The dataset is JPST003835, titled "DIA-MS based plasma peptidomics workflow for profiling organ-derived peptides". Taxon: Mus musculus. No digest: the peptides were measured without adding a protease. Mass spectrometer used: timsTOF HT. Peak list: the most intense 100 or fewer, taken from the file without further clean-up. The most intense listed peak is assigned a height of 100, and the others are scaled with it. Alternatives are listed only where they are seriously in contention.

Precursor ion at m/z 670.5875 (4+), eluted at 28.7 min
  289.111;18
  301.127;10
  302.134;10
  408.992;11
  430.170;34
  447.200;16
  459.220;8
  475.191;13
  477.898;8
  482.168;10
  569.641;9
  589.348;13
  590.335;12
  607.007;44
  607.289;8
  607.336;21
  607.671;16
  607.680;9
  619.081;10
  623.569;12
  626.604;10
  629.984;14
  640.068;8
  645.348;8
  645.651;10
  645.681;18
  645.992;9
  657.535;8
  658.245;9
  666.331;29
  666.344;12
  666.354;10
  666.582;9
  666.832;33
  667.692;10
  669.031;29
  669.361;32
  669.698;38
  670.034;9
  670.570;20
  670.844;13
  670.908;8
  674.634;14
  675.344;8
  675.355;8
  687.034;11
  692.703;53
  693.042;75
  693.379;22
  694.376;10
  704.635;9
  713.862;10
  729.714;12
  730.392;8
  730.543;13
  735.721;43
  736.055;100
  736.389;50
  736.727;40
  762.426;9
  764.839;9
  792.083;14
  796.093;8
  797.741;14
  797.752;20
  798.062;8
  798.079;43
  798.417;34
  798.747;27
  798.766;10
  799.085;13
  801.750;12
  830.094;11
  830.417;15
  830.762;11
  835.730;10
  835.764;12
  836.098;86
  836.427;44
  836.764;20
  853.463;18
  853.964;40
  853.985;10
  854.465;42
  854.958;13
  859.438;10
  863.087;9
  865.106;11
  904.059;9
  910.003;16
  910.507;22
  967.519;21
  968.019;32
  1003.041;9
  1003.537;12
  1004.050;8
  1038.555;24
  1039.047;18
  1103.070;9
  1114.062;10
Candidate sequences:
1) SSNWEAADLGNEERKQKFLRLMG - 90%
PTMs: none
Chemical formula: C115H183N35O37S
Mass error: -1.0 ppm
Cleavages seen: 9 of 22
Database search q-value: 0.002
Source protein: Small acidic protein (Smap, Q9R0P4)
Residues: 24-46
Species: Mus musculus
Order taken from the database: G10-F18, L19-G23
Peak identities: b3 289.111 | internal-NWE 430.170 | a4 447.200 | b4 475.191 | y5 589.348 | y15³⁺ 607.007 | y16³⁺ 645.348 | y16³⁺ isotope 645.681 | b6-NH3 658.245 | p-NH3⁴⁺ 666.331 | p-NH3⁴⁺ isotope 666.582 | y18³⁺ 692.703 | y18³⁺ isotope 693.042 | y18³⁺ 2nd isotope 693.379 | y19³⁺ 735.721 | y19³⁺ isotope 736.055 | y19³⁺ 2nd isotope 736.389 | y19³⁺ 3rd isotope 736.727 | y20³⁺ 797.741 | y21³⁺ 835.764 | y14²⁺ 853.463 | y15²⁺ 910.003 | y15²⁺ isotope 910.507 | y16²⁺ 967.519 | y16²⁺ isotope 968.019 | y17²⁺ 1003.041 | y17²⁺ isotope 1003.537 | y18²⁺ 1038.555 | y19²⁺ 1103.070